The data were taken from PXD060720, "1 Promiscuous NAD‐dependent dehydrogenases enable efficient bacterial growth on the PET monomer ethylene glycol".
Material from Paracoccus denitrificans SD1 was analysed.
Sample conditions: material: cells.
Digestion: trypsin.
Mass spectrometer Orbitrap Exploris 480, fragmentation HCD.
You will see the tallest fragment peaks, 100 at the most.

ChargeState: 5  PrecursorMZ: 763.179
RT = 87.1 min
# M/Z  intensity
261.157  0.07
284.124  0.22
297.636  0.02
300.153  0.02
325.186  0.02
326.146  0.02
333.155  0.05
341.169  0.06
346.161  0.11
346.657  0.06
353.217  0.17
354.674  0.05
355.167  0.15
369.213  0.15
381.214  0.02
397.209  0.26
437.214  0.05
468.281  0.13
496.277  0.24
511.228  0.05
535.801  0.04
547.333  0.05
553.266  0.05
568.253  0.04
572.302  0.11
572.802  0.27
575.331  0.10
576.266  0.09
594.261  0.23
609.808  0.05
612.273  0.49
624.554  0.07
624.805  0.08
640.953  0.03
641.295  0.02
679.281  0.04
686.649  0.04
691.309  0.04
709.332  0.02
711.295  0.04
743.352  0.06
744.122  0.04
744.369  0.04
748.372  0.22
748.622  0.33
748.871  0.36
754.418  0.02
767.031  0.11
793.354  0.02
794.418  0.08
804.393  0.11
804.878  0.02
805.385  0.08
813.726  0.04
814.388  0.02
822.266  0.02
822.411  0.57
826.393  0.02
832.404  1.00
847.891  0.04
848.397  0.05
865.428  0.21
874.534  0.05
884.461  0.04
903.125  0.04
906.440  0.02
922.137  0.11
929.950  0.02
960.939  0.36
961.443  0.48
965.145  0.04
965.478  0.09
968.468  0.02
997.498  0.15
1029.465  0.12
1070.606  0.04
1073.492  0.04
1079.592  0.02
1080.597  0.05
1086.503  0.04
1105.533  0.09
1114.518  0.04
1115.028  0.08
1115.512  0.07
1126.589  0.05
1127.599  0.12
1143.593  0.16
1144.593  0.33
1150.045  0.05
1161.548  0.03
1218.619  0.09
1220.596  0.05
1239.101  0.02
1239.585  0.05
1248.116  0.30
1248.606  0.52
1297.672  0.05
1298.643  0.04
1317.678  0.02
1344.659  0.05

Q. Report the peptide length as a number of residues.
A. 36 residues long.

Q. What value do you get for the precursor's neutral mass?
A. Evaluating 5 × (m/z − 1.00728) gives 3810.859 Da.

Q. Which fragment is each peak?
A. 437.214 (y3 +FDR); 354.674 (y5 2+ +RD); 576.266 (y10 2+); 847.891 (y15 2+); 960.939 (y17 2+ +PE); 640.953 (y17 3+); 1029.465 (y18 2+ +H); 686.649 (y18 3+); 1114.518 (y20 2+ +GL); 743.352 (y20 3+); 1150.045 (y21 2+ +A); 767.031 (y21 3+); 1248.116 (y23 2+ +PV); 832.404 (y23 3+); 865.428 (y24 3+ +V); 903.125 (y25 3+ +L); 922.137 (y26 3+ +G); 965.145 (y27 3+ +E); 997.498 (y28 3+ +P); 326.146 (b3 +THS); 511.228 (b5 +AN); 612.273 (b6 +T); 709.332 (b7 +P); 355.167 (b7 2+); 822.411 (b8 +I); 1105.533 (b11 +PEG); 553.266 (b11 2+); 1218.619 (b12 +L); 609.808 (b12 2+); 1317.678 (b13 +V); 1239.101 (y23-H2O 2+); 1239.585 (y23-NH3 2+); 594.261 (b6-H2O); 297.636 (b6-H2O 2+); 691.309 (b7-H2O); 346.161 (b7-H2O 2+); 346.657 (b7-NH3 2+); 805.385 (b8-NH3); 794.418 (a8); 284.124 (internal PEG); 300.153 (internal EGL); 325.186 (internal PVAG); 397.209 (internal IPEG); 496.277 (internal PEGLV); 575.331 (internal PVAGLH); 848.397 (y15 2+ iso1); 961.443 (y17 2+ iso1); 965.478 (y27 3+ iso1); 1115.028 (y20 2+ iso1)

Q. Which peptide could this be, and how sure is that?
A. THSANTPIPEGLVPVAGLHPESPIMDSLGADRDFDR
Confidence: high

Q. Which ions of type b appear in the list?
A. b3, b5, b6, b7, b8, b11, b12 and b13.

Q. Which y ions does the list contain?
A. y3, y5, y10, y15, y17, y18, y20, y21, y23, y24, y25, y26, y27 and y28.